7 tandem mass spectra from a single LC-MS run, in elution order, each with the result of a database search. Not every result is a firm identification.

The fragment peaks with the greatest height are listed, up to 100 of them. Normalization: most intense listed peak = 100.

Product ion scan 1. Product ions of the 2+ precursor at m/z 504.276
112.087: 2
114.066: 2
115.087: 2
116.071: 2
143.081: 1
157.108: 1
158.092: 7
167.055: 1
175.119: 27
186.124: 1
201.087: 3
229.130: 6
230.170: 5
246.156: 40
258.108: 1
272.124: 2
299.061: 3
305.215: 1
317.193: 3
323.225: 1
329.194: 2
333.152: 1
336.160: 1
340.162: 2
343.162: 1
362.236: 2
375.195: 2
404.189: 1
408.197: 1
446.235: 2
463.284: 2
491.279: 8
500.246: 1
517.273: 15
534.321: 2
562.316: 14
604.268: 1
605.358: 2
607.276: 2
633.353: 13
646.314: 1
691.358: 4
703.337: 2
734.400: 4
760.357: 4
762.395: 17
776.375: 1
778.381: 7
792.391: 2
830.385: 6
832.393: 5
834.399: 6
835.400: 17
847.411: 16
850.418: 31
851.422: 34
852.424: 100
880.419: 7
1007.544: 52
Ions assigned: 175.119 y1, 246.156 y2, 375.195 y3, 446.235 y4, 517.273 y5, 646.314 y6, 362.236 b1, 491.279 b2, 562.316 b3, 633.353 b4, 762.395 b5, 157.108 y1-H2O, 158.092 y1-NH3, 229.130 y2-NH3, 500.246 y5-NH3, 463.284 a2, 534.321 a3, 605.358 a4, 734.400 a5, 1007.544 parent, 272.124 int EAA, 343.162 int AAEA, 112.087 R-NH3 immonium, 305.215 intact tag
Peptide: [TMTpro]-GEAAEAR
Conf.: 95%
Close rivals: -

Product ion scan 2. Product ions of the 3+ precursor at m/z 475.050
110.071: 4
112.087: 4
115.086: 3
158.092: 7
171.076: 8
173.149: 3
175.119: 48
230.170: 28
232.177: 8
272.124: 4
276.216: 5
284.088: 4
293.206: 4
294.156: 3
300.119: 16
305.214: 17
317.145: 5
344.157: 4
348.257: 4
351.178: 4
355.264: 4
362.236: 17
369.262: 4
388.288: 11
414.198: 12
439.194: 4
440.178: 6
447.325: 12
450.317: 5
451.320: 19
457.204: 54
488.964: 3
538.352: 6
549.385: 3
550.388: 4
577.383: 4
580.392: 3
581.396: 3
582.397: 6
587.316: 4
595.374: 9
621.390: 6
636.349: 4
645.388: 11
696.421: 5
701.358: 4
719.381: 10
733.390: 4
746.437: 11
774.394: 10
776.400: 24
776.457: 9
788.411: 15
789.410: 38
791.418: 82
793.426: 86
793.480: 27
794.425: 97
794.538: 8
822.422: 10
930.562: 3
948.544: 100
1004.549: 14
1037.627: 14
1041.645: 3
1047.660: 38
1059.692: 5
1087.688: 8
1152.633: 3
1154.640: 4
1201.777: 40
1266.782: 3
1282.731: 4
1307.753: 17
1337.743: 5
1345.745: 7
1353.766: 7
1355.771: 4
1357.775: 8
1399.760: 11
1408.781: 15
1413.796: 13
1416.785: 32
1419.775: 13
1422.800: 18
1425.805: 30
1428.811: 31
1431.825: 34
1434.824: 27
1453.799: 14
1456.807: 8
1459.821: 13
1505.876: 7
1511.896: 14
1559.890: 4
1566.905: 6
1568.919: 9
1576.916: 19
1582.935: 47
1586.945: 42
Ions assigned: -
Peptide: unknown

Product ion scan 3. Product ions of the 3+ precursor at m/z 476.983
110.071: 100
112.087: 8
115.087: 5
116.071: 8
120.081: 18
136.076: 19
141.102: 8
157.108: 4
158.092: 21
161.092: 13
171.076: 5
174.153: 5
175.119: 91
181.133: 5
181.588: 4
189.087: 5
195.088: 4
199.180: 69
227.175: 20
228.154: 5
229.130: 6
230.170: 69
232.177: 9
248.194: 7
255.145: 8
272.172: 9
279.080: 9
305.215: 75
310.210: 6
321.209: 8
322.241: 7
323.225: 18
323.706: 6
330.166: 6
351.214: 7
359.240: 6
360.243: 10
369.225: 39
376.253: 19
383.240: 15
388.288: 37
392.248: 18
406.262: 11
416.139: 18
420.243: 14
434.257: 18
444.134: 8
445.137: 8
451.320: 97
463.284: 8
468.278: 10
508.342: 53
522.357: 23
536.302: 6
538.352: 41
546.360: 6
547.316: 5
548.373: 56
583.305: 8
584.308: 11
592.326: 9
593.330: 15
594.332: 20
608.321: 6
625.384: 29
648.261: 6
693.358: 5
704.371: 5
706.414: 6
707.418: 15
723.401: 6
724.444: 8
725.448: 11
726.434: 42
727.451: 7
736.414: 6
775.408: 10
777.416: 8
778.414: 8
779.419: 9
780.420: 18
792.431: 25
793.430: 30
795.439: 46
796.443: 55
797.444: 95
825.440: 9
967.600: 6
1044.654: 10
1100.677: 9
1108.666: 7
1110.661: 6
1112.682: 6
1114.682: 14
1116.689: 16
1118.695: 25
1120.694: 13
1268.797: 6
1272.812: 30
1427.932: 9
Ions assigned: -
Peptide: none found

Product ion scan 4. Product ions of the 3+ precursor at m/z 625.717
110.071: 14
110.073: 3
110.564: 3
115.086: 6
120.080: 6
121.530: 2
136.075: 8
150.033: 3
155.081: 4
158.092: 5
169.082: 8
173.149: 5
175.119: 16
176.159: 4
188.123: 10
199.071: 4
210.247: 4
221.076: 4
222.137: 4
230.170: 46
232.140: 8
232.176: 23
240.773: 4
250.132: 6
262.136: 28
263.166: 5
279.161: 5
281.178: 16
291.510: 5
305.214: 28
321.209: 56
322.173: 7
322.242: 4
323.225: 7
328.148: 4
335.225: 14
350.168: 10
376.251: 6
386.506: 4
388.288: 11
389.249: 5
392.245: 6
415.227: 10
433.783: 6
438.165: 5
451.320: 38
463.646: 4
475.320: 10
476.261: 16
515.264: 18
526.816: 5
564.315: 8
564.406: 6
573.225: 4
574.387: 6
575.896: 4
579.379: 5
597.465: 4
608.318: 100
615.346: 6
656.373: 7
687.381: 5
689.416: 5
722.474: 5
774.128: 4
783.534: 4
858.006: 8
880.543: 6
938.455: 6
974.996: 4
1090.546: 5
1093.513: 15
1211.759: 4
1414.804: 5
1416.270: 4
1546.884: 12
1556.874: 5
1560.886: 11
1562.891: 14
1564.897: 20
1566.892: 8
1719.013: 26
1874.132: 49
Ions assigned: 451.320 y1, 564.406 y2, 722.474 y4, 880.543 y6, 433.783 b2 2+, 526.816 b4 2+, 656.373 b7 2+, 305.214 intact tag
Peptide: [TMTpro]-K[TMTpro]EEGTGTLK[TMTpro]
Conf.: 85%
Close rivals: something else (confidence 15%)

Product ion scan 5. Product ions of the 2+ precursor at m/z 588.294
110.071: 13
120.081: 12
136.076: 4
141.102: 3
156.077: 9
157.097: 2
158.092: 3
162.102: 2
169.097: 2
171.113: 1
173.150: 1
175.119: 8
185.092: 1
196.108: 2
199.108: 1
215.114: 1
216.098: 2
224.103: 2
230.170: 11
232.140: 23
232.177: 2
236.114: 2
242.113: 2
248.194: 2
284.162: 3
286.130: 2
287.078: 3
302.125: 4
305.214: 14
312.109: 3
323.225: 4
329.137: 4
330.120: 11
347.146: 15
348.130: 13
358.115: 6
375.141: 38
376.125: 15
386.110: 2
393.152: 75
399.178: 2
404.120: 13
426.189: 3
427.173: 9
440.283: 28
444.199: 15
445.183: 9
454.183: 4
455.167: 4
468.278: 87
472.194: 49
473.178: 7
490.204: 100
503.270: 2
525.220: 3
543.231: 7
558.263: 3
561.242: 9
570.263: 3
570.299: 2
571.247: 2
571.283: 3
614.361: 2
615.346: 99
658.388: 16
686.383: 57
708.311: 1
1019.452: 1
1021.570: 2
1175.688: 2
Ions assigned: -
Peptide: no peptide assigned

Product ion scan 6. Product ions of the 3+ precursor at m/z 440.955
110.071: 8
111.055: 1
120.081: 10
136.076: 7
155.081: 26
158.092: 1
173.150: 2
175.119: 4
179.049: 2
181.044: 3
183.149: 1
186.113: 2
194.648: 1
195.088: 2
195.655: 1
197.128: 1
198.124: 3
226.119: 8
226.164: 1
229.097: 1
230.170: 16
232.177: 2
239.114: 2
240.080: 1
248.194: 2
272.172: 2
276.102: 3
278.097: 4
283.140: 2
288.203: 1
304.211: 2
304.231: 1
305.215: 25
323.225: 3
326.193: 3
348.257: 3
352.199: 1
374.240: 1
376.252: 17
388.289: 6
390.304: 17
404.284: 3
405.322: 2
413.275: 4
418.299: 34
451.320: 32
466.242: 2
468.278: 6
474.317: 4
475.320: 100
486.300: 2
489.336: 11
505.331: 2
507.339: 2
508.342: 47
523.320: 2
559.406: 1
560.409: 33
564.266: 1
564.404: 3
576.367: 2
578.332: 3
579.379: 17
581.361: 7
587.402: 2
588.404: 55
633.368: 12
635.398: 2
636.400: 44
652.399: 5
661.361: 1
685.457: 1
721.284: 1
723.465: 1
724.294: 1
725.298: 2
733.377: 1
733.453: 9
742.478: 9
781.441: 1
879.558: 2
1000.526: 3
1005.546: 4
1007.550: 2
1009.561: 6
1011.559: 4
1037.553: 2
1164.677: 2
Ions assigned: 451.320 y1, 226.164 y1 2+, 579.379 y2, 636.400 y3, 733.453 y4, 418.299 b1, 588.404 b3, 685.457 b4, 742.478 b5, 390.304 a1, 560.409 a3, 283.140 int PGQ, 305.215 intact tag
Peptide: [TMTpro]-LLGPGQK[TMTpro]
Conf.: 40%
Close rivals: something else (confidence 60%)

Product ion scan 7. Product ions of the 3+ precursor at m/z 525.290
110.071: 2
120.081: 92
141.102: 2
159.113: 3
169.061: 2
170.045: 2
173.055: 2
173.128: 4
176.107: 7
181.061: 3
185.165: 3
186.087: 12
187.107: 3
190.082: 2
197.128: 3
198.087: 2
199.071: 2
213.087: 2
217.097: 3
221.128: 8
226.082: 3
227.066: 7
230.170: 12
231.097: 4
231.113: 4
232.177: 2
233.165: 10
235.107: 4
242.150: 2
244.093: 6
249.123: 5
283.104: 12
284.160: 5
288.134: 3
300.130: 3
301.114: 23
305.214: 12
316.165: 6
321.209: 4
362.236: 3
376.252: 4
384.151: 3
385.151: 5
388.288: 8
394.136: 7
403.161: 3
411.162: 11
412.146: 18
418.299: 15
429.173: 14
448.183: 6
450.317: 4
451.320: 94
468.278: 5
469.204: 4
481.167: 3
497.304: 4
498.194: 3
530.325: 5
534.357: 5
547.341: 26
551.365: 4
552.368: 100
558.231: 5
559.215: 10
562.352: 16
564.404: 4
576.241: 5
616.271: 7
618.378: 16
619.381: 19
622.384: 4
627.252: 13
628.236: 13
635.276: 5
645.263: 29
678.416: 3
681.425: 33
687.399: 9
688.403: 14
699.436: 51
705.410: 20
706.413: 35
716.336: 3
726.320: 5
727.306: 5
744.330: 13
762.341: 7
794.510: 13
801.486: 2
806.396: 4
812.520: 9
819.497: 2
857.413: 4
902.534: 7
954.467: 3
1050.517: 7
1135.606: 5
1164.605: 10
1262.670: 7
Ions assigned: -
Peptide: not identified

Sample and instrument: This one is from Mus musculus. Sample conditions: material: chondrocytes; extract: total protein (unenriched); fraction: 07. Protease for the digest: trypsin. Instrument: Orbitrap Fusion Lumos.